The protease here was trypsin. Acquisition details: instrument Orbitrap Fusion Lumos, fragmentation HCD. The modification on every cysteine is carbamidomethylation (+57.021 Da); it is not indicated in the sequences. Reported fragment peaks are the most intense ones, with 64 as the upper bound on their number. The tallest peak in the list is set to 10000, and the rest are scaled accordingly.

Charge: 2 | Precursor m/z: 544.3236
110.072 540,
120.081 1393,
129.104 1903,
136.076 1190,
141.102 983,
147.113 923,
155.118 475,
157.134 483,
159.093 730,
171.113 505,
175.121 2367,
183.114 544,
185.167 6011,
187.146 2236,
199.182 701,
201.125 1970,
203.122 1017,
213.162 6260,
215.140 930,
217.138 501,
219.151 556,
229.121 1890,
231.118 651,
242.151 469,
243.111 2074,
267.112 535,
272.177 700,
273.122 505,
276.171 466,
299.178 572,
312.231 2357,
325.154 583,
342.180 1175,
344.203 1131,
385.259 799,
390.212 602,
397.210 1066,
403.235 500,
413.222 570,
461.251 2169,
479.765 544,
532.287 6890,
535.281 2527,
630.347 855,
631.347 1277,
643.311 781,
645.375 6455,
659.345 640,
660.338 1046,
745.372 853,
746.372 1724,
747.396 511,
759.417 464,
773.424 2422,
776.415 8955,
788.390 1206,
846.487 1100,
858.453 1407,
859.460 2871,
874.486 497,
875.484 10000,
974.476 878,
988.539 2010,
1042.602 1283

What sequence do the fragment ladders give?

Precursor (2+) at m/z 544.3236: neutral mass 1086.633 Da.

The y ladder begins at 19.018 (water plus a proton) and is read from the C-terminus:
y1 175.121: +156.103 = R
y3 390.212: +215.091 = a gap, perhaps N + T, or Q + S
y4 461.251: +71.039 = A
y5 532.287: +71.036 = A
y6 645.375: +113.088 = L/I
y7 776.415: +131.040 = M
y8 875.484: +99.069 = V
Intact peptide (MH+) less the final y ion: 212.16 = a gap, perhaps L/I + V

With a proton (1.007) as the starting point, the b ladder from the N-terminus reads:
b2 213.162: +212.155 = a gap, perhaps L/I + V
b3 312.231: +99.069 = V

Combined: (212.155 Da)VMLAA(215.091 Da)R. These steps give only the mass of each gap. L = Leu or Ile.

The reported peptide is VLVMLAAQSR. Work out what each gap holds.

212.155 = VL (calculated 212.152)
215.091 = QS (calculated 215.091)
Total: 1086.622 Da calculated, 1086.633 Da from the precursor.

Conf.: 99%
Matched peaks: 875.484 y8+ | 776.415 y7+ | 532.287 y5+ | 645.375 y6+ | 213.162 b2+ | 185.167 a2+ | 175.121 y1+ | 312.231 b3+ | 461.251 y4+ | 858.453 y8-NH3+ | 344.203 internal-LVM | 203.122 internal-VM-CO | 231.118 internal-VM | 390.212 y3+